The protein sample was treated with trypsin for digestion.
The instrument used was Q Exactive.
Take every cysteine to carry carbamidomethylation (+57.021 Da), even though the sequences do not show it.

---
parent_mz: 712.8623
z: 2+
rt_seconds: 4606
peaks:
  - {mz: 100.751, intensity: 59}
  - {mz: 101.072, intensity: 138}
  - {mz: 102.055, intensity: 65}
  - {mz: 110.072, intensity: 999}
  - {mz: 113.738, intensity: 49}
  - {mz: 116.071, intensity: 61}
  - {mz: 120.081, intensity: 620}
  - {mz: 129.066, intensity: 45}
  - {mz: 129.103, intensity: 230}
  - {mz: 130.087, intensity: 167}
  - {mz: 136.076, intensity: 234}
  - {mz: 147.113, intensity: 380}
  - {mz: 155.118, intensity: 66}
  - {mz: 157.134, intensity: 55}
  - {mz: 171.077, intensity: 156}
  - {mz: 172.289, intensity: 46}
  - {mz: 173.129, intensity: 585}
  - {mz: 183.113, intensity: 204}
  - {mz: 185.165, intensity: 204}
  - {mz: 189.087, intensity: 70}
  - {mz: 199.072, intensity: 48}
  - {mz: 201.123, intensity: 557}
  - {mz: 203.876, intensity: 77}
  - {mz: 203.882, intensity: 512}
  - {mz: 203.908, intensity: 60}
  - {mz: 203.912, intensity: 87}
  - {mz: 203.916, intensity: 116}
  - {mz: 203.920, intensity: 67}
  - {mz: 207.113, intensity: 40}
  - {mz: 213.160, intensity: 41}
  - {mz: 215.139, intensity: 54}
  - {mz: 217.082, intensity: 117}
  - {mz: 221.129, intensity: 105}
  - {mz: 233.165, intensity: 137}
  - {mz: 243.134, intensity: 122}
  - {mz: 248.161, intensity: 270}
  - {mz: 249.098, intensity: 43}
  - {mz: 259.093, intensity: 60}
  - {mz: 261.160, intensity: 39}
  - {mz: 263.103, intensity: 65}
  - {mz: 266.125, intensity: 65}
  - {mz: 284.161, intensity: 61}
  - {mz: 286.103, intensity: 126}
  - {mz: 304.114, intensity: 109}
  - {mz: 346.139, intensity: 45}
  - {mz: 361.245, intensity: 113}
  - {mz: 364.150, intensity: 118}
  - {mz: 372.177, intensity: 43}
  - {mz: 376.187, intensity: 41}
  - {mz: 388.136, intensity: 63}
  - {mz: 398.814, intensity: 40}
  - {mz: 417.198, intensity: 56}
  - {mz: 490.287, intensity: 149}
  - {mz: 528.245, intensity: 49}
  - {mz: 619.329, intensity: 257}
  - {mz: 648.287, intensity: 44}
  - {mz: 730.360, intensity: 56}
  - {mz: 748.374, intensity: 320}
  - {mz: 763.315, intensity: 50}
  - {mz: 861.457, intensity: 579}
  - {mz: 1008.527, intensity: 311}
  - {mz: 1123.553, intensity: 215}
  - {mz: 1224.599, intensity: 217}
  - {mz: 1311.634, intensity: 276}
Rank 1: ISTDFLEEEITK (very strong)
Modified residues: none
Chemical formula: C63H101N13O24
Mass error: +1.3 ppm
Share of listed intensity explained: 68%
Bond coverage: 11 of 11
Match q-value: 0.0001
Observed mass: 1423.710 Da
Stretches of unproven order: none
Assigned peaks: imm. E (102.055), imm. F (120.081), y1-H2O (129.103), y1-NH3 (130.087), y1 (147.113), internal ST-H2O (171.077), a2 (173.129), b2-H2O (183.113), internal ST (189.087), internal TD-H2O (199.072), b2 (201.123), internal IT (215.139), internal TD (217.082), internal FL-CO (233.165), internal LE (243.134), y2 (248.161), internal EE (259.093), internal FL (261.160), internal DF (263.103), b3-H2O (284.161), internal STD-H2O (286.103), internal STD (304.114), internal TDF-H2O (346.139), y3 (361.245), internal TDF (364.150), internal LEE (372.177), internal DFL (376.187), internal EEE (388.136), b4 (417.198), y4 (490.287), y5 (619.329), y6-H2O (730.360), y6 (748.374), y7 (861.457), y8 (1008.527), y9 (1123.553), y10 (1224.599), y11 (1311.634)